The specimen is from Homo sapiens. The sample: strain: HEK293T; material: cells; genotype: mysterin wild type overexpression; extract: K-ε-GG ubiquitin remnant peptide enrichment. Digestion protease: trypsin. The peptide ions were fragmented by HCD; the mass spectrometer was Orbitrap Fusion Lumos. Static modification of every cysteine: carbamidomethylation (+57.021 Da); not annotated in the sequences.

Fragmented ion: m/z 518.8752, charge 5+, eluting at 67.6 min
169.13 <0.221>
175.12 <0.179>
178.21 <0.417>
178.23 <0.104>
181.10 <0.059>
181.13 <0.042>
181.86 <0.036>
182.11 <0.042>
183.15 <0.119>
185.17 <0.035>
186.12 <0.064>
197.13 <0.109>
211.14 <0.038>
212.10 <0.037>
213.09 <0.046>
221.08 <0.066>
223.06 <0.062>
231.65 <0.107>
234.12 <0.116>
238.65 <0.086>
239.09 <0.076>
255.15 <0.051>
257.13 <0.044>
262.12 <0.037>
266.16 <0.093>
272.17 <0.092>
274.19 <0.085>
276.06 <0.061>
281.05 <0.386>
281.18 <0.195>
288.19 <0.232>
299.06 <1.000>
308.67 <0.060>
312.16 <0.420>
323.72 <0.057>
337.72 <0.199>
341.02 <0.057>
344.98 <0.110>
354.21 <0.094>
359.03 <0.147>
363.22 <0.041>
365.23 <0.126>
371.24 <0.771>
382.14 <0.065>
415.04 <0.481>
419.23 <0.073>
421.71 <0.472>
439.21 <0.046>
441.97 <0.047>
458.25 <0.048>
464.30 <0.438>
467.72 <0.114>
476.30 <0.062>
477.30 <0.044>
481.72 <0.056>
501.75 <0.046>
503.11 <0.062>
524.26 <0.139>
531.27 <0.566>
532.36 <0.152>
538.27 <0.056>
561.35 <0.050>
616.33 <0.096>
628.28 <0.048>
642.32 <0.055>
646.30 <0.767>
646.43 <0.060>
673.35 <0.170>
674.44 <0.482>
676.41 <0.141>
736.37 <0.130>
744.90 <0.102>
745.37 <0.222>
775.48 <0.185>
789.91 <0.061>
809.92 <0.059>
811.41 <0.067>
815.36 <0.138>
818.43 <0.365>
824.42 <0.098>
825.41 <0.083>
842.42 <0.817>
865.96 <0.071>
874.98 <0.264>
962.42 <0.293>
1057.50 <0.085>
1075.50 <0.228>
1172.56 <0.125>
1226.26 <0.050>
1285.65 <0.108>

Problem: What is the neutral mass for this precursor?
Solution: A neutral mass of 2589.340 Da follows from (m/z − 1.00728) × 5.

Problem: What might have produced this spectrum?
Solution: KHVVPLPDGK[GG]STDFLPVDCPVR
Chance of being right: 99%

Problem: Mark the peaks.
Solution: internal VP-CO at 169.13; y1+ at 175.12; internal PL-CO at 183.15; y3++ at 186.12; internal VP at 197.13; internal PL at 211.14; internal PD at 213.09; b2+ at 266.16; b5-H2O++ at 272.17; y2+ at 274.19; internal DC at 276.06; b5++ at 281.18; internal PVD at 312.16; b6++ at 337.72; y3-NH3+ at 354.21; b3+ at 365.23; y3+ at 371.24; y7++ at 421.71; b4+ at 464.30; y4+ at 531.27; b5+ at 561.35; y5+ at 646.30; b6+ at 674.44; b13++ at 744.90; y6+ at 745.37; b14-NH3++ at 809.92; b14++ at 818.43; y13++ at 824.42; y7+ at 842.42; b15++ at 874.98

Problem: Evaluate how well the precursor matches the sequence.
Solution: The calculated value is m/z 518.8747, and the resulting error is +0.9 ppm.

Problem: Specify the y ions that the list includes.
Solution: y1, y2, y3, y4, y5, y6, y7 and y13.

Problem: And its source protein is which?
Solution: E3 ubiquitin-protein ligase RNF213 (RNF213, Q63HN8), residues 596 to 617.

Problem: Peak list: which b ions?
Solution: b2, b3, b4, b5, b6, b13, b14 and b15.